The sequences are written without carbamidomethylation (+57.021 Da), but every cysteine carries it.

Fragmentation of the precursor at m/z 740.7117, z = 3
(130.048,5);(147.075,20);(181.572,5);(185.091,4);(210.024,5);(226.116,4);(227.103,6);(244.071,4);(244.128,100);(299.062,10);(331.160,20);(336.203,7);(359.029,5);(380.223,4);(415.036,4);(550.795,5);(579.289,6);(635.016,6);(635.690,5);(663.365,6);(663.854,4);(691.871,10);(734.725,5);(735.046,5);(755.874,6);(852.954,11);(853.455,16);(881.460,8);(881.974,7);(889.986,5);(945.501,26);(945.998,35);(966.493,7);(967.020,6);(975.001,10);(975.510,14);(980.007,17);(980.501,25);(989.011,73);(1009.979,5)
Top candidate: KPQGPPPQGGRPQGPPQGQSPQ [highly likely]
Modified residues: none
Elemental formula: C95H150N32O30
Mass error: -2.8 ppm
Matched intensity: 76%
Cleavages seen: 8 of 21
Taxon: Homo sapiens
Measured neutral mass: 2219.113 Da
Order not shown by the fragments: K1-R11, P12-Q13, P15-Q17
Assignments: y1 at 147.075; y2 at 244.128; y3 at 331.160; b11(2+) at 550.795; b13(2+) at 663.365; b14(2+) at 691.871; b17(2+) at 852.954; b18(2+) at 881.460; b19(2+) at 945.501; b20(2+) at 989.011; y1-NH3 at 130.048; y2-NH3 at 227.103; b3-H2O at 336.203; b20-H2O(2+) at 980.007; b20-NH3(2+) at 980.501; precursor-H2O(3+) at 734.725; precursor-NH3(3+) at 735.046; internal SP at 185.091; b17(2+) 13C at 853.455; b19(2+) 13C at 945.998

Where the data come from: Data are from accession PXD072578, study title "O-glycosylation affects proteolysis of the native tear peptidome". organism=Homo sapiens. Conditions of this sample: material: tear fluid; extract: endogenous peptides (10 kDa filtrate). Protease treatment was omitted before the peptides were measured. The fragmentation method was HCD, and the measurements were made on Orbitrap Eclipse.